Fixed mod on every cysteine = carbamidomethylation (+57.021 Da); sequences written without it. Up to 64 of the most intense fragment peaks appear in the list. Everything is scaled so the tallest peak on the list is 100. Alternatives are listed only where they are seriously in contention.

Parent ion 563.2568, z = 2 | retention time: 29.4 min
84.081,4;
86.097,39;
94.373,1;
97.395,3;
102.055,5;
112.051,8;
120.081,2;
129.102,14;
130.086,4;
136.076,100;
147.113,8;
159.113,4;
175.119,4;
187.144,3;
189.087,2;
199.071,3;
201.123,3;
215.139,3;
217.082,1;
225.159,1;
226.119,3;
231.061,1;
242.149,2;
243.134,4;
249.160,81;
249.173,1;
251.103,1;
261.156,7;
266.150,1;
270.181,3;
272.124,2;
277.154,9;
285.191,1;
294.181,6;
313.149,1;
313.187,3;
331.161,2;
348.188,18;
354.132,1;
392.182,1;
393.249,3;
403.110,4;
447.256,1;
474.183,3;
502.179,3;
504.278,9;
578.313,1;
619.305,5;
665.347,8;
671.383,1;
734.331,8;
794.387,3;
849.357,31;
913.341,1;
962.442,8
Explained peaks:
y1 +K	147.11
y2 +N	261.16
y3 +S	348.19
y4 +V	447.26
y5 +G	504.28
y6 +D	619.31
y7 +D	734.33
y8 +D	849.36
y9 +L	962.44
b2 +YL	277.15
b3 +D	392.18
y1-H2O	129.10
y1-NH3	130.09
y3-NH3	331.16
a2	249.16
internal DD	231.06
internal DGV	272.12
internal DDDG	403.11
imm(K-NH3)	84.08
imm(L/I)	86.10
imm(Y)	136.08
Candidate: YLDDDGVSNK
Match confidence: secure
Modified residues: none; Species: Porites lobata; Peptide ends: one end was not made by the enzyme; Residues whose order the peaks leave open: none

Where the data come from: The sample was taken from Porites lobata. Recorded for this sample: material: coral fragment; extract: host S9 post-mitochondrial protein fraction, tryptic digest. The proteins underwent trypsin digestion. The mass spectrometer used was Q Exactive, with HCD as the fragmentation method.